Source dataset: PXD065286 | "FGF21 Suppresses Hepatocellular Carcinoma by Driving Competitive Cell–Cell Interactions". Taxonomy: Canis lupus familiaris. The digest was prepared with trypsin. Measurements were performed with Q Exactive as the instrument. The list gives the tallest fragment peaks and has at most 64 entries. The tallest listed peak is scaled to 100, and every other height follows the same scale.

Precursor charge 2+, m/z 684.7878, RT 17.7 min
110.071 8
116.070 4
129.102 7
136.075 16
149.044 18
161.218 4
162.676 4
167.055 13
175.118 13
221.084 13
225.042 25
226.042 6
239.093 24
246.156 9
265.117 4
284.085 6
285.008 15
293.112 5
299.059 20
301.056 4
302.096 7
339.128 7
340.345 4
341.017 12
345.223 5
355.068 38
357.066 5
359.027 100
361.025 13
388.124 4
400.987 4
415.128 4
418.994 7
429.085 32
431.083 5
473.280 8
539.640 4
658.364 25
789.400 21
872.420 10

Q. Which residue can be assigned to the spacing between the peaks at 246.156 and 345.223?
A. The distance between the peaks is 99.067, which fits the residue mass of valine (V), 99.068.

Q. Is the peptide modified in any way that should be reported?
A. Yes, record oxidation on M5.

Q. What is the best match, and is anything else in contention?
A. EGDMM(ox)MGQQVAR
How sure: probable

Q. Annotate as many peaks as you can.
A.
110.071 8 unknown
116.070 4 unknown
129.102 7 unknown
136.075 16 unknown
149.044 18 unknown
161.218 4 unknown
162.676 4 unknown
167.055 13 unknown
175.118 13 y1
221.084 13 unknown
225.042 25 unknown
226.042 6 unknown
239.093 24 unknown
246.156 9 y2
265.117 4 unknown
284.085 6 b3-H2O
285.008 15 unknown
293.112 5 unknown
299.059 20 unknown
301.056 4 unknown
302.096 7 b3
339.128 7 unknown
340.345 4 unknown
341.017 12 unknown
345.223 5 y3
355.068 38 unknown
357.066 5 unknown
359.027 100 unknown
361.025 13 unknown
388.124 4 unknown
400.987 4 unknown
415.128 4 b4-H2O
418.994 7 unknown
429.085 32 unknown
431.083 5 unknown
473.280 8 y4
539.640 4 unknown
658.364 25 y6
789.400 21 y7
872.420 10 unknown